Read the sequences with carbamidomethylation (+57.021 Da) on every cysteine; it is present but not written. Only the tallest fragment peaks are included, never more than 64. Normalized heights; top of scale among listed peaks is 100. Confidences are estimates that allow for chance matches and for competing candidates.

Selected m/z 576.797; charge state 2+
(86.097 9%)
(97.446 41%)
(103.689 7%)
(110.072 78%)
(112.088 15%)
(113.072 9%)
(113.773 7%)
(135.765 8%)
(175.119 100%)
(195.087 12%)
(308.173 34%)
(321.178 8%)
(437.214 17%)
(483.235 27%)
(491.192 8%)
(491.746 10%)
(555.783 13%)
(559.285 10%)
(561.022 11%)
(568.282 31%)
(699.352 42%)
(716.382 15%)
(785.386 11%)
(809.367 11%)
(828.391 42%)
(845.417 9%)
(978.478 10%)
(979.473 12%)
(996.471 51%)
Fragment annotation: y1 at 175.119, y5 at 716.382, y6 at 845.417, y7++ at 491.746, b3 at 308.173, b4 at 437.214, b8 at 978.478, y5-NH3 at 699.352, y6-NH3 at 828.391, y7-NH3++ at 483.235, precursor-NH3++ at 568.282, internal GH at 195.087, L/I immonium at 86.097, H immonium at 110.072, R-NH3 immonium at 112.088
Best candidate: LGHEEQQRR (fairly confident, 95%)
Modified residues: none
Molecular formula: C46H77N19O16
Backbone bonds with an ion: 4 of 8
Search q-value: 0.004
Source protein: Reticulocalbin-2 (Rcn2, Q8BP92)
Location: 60-68
Taxon: Mus musculus
Precursor neutral mass: 1151.579 Da
Order not shown by the fragments: L1-G2, E5-R8

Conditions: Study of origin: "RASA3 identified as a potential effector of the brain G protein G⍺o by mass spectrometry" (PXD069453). organism=Mus musculus. Protease used: trypsin. Setup: Q Exactive Plus, HCD.